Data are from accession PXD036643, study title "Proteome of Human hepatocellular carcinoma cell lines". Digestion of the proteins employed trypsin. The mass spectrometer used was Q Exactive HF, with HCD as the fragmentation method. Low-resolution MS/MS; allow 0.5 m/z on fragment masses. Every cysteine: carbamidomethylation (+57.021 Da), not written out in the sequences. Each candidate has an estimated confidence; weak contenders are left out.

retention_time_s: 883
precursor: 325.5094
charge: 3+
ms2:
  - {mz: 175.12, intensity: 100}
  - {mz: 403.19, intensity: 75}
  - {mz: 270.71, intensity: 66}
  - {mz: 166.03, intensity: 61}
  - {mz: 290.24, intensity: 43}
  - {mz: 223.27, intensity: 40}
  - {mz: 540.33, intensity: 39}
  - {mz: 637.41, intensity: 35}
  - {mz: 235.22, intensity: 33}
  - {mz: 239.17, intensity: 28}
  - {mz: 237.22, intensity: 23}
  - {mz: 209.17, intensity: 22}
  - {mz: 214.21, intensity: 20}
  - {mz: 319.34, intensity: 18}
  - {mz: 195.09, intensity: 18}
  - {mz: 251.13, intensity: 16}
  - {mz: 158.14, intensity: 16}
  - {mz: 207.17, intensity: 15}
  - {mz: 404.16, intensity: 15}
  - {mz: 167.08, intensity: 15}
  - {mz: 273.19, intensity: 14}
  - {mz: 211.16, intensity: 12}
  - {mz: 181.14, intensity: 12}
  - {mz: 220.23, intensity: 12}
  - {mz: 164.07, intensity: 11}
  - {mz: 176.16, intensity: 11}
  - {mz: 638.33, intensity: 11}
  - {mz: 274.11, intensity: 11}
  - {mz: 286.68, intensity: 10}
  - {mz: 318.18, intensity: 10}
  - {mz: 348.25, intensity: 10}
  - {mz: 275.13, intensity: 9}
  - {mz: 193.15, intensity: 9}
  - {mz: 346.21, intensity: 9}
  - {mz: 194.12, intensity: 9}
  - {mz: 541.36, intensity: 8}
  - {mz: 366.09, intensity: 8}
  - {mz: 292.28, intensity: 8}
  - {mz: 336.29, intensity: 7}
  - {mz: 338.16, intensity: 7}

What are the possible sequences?
VHTPHLDR
Probability correct: 99%
Next best: n/a

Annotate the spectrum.
158.14 = y1-17; 175.12 = y1; 181.14 = y4^3; 209.17 = a2 or b4-18^2; 237.22 = b2; 270.71 = y4^2; 273.19 = y2-17; 286.68 = b5^2; 290.24 = y2; 319.34 = y5^2; 338.16 = b3; 403.19 = y3; 404.16 = y3 13C; 540.33 = y4; 541.36 = y4 13C; 637.41 = y5; 638.33 = y5 13C

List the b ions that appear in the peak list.
b2, b3 and b5.

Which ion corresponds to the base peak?
The ion y1 accounts for m/z 175.12: the last residue (R), charge 1+.

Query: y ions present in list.
y1, y2, y3, y4 and y5.

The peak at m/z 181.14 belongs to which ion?
Ion y4^3 is the peak at m/z 181.14: the last 4 residues (HLDR), charge 3+.